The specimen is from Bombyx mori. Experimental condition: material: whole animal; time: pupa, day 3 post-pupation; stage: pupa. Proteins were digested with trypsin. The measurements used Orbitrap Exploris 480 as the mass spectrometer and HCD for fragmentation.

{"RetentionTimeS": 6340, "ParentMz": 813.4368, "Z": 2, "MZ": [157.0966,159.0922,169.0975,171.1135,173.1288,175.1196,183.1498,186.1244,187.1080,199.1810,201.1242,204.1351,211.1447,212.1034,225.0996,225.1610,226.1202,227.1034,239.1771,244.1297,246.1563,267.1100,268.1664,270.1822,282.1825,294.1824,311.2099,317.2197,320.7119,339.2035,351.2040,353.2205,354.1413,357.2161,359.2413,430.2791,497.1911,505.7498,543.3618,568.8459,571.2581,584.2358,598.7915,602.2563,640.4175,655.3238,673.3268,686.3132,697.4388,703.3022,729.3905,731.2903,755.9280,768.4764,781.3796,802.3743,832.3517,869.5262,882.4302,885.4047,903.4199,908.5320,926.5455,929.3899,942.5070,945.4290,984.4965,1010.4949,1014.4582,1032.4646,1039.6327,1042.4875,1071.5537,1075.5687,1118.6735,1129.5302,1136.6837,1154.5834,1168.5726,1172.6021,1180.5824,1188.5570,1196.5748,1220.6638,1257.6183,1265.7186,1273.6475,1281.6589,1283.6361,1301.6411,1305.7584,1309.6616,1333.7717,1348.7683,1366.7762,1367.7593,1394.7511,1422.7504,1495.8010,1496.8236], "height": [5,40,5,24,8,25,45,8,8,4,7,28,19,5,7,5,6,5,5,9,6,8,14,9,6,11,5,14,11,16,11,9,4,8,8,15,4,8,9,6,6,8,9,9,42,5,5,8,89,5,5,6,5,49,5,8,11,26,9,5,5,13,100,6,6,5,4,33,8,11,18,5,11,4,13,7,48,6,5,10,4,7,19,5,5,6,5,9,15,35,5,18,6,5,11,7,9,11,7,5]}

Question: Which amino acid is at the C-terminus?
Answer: K, lysine.

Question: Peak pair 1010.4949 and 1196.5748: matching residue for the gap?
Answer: Delta = 186.0799; match: tryptophan (W) (residue mass 186.0793).

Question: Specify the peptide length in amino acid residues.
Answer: It contains 14 residues.

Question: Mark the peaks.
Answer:
204.1351 → y2+
317.2197 → y3+
755.9280 → y13++
686.3132 → b6+
882.4302 → b8+
1010.4949 → b9+
505.7498 → b9++
1196.5748 → b10+
598.7915 → b10++
1309.6616 → b11+
1422.7504 → b12+
186.1244 → y2-H2O+
187.1080 → y2-NH3+
1168.5726 → a10+
1281.6589 → a11+
1394.7511 → a12+
159.0922 → immonium W

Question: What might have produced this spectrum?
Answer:
1. DEGLRDPVQWLIGK (prob. 99%)